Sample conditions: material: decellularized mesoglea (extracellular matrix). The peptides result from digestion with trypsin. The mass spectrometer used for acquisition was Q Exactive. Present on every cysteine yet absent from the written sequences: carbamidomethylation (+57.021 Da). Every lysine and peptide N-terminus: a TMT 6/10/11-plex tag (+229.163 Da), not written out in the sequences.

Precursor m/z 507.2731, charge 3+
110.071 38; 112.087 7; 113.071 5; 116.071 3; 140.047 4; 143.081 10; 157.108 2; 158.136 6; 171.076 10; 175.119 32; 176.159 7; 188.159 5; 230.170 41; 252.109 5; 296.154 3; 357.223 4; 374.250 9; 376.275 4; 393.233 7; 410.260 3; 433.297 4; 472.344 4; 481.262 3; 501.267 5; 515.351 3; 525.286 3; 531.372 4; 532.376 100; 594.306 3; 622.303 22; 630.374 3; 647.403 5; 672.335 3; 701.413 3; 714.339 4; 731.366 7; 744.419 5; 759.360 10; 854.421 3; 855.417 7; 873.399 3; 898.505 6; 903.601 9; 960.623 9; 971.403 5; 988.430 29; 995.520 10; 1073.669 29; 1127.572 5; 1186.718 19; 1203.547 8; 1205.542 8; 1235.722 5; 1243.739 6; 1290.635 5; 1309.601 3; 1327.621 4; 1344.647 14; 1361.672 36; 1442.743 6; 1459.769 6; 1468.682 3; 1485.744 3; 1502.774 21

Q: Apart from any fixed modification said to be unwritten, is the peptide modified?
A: No modification to report.

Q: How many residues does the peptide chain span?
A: A total of 8 residues.

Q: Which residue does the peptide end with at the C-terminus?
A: R = arginine.

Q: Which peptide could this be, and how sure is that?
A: YDNHNDKR [99%]

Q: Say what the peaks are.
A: 175.119 (y1), 532.376 (y2), 647.403 (y3), 898.505 (y5), 1127.572 (y7), 393.233 (b1), 622.303 (b3), 759.360 (b4), 873.399 (b5), 988.430 (b6), 157.108 (y1-H2O), 515.351 (y2-NH3), 630.374 (y3-NH3), 744.419 (y4-NH3), 995.520 (y6-NH3), 971.403 (b6-NH3), 594.306 (a3), 731.366 (a4), 501.267 (precursor-H2O^3), 252.109 (internal NH), 110.071 (imm(H)), 112.087 (imm(R-NH3)), 230.170 (whole tag)

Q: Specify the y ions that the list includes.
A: y1, y2, y3, y5 and y7.

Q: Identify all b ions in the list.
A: b1, b3, b4, b5 and b6.